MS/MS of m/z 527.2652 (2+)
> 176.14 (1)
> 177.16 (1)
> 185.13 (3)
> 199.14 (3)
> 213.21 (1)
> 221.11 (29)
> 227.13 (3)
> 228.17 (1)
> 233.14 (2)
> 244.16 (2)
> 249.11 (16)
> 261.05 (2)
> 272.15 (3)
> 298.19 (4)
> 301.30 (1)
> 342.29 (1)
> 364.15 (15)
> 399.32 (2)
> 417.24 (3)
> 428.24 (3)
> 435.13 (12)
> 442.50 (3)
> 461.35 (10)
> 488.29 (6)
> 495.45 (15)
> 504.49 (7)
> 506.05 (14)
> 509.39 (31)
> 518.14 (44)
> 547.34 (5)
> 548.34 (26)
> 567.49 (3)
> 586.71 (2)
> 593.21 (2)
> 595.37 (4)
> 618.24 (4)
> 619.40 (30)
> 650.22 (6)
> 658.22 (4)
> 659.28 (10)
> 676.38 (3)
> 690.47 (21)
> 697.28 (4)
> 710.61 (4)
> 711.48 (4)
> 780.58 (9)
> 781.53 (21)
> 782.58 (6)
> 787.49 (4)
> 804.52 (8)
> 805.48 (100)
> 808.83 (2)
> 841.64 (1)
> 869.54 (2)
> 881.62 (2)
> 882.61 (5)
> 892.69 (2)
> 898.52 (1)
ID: TFDAASYLR[Label:13C(6)15N(4)]
Estimated probability: 0.99
Molecular formula: C41[13C]6H70N8[15N]4O15 | Monoisotopic mass: 1052.5166 Da | Error: -0.7 ppm | Matched intensity: 61% | Bonds covered: 7 of 8 | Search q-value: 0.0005
Peak identities:
805.48 y7
518.14 precursor-H2O 2+
619.40 y5
221.11 a2
548.34 y4
690.47 y6
249.11 b2
364.15 b3
435.13 b4
461.35 y3
488.29 b5-H2O
787.49 y7-H2O
298.19 y2
185.13 y1
417.24 b4-H2O
869.54 b8
593.21 b6

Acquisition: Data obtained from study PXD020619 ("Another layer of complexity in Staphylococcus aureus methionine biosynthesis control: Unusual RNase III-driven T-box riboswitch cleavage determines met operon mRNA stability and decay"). The sample derives from Staphylococcus aureus subsp. aureus str. Newman. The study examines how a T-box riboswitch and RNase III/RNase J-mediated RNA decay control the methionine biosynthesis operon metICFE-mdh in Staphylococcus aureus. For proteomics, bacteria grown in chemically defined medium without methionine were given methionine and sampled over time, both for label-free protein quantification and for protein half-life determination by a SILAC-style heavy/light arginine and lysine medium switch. The proteins underwent trypsin digestion. MS2 resolution: low (0.5 m/z tolerance).